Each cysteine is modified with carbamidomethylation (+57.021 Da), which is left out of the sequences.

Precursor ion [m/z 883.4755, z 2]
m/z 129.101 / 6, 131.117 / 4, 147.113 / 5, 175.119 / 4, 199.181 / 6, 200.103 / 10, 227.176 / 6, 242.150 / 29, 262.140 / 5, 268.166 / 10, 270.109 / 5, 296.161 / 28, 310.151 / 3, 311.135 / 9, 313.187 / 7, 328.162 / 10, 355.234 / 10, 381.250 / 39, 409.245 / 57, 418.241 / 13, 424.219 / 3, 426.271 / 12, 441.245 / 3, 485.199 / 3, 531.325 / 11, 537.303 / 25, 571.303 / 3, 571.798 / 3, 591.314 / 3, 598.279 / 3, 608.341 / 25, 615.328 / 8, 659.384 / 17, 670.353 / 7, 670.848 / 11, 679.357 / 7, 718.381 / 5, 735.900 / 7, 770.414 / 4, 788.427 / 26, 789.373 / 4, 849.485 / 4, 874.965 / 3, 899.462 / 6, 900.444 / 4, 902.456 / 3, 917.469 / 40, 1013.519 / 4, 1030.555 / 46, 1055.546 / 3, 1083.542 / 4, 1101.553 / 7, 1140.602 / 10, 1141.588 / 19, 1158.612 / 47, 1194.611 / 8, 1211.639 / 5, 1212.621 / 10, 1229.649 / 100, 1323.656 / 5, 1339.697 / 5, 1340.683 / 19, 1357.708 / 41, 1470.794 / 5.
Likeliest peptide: [Gln->pyro-Glu]-QALLQAQLEEQLRDK [0.99]
PTMs: cyclisation to pyroglutamate on the N-terminus | Chemical formula: C76H128N22O26 | Calculated mass: 1764.9370 Da | Error: -0.3 ppm | Share of listed intensity explained: 91% | Source protein: Rootletin (CROCC, Q5TZA2) | Location: 360-374 | Taxon: Homo sapiens | Neutral mass: 1764.936 Da | Residues the ladder does not order: Q1-L3
Peak identities:
| m/z | ion |
|---|---|
| 147.11 | y1 |
| 262.14 | y2 |
| 418.24 | y3 |
| 531.33 | y4 |
| 659.38 | y5 |
| 788.43 | y6 |
| 917.47 | y7 |
| 1030.56 | y8 |
| 1158.61 | y9 |
| 1229.65 | y10 |
| 615.33 | y10++ |
| 1357.71 | y11 |
| 679.36 | y11++ |
| 1470.79 | y12 |
| 735.90 | y12++ |
| 296.16 | b3 |
| 409.25 | b4 |
| 537.30 | b5 |
| 608.34 | b6 |
| 849.49 | b8 |
| 129.10 | y1-H2O |
| 770.41 | y6-H2O |
| 899.46 | y7-H2O |
| 900.44 | y7-NH3 |
| 1013.52 | y8-NH3 |
| 1140.60 | y9-H2O |
| 1141.59 | y9-NH3 |
| 1211.64 | y10-H2O |
| 1212.62 | y10-NH3 |
| 1339.70 | y11-H2O |
| 1340.68 | y11-NH3 |
| 670.35 | y11-H2O++ |
| 670.85 | y11-NH3++ |
| 591.31 | b6-NH3 |
| 268.17 | a3 |
| 381.25 | a4 |
| 874.97 | precursor-NH3++ |
| 199.18 | int LL-CO |
| 200.10 | int QA |
| 227.18 | int LL |
| 242.15 | int LQ |
| 313.19 | int LQA |
| 328.16 | int QAQ |
| 355.23 | int LLQ |
| 426.27 | int ALLQ |
| 441.25 | int LQAQ |

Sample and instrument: Species of origin: Homo sapiens. Proteolysis was carried out with trypsin. Fragmentation technique: HCD.